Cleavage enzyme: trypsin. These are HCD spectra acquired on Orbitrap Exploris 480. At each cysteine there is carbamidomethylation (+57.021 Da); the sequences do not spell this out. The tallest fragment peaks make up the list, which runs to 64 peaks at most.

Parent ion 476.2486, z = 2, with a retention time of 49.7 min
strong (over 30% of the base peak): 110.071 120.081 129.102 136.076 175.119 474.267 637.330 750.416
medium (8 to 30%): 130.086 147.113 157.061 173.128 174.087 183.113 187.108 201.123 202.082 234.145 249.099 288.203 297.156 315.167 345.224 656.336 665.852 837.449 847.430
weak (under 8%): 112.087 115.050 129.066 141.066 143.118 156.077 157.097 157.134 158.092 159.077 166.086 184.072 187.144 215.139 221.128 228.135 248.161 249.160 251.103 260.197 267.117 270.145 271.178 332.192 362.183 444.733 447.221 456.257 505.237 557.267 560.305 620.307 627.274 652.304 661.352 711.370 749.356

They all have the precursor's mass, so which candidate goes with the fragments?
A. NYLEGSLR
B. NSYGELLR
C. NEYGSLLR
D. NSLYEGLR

Select D (NSLYEGLR).

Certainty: 99%
Peaks accounted for: Imm-R-NH3 at 112.087, Imm-Y at 136.076, y1-NH3 at 158.092, int. SL-CO at 173.128, a2 at 174.087, y1 at 175.119, int. SL-H2O at 183.113, b2-H2O at 184.072, int. SL at 201.123, b2 at 202.082, y2-NH3 at 271.178, y2 at 288.203, b3-H2O at 297.156, b3 at 315.167, y3 at 345.224, y4-H2O at 456.257, y4 at 474.267, y5-NH3 at 620.307, y5 at 637.330, y6 at 750.416, y7 at 837.449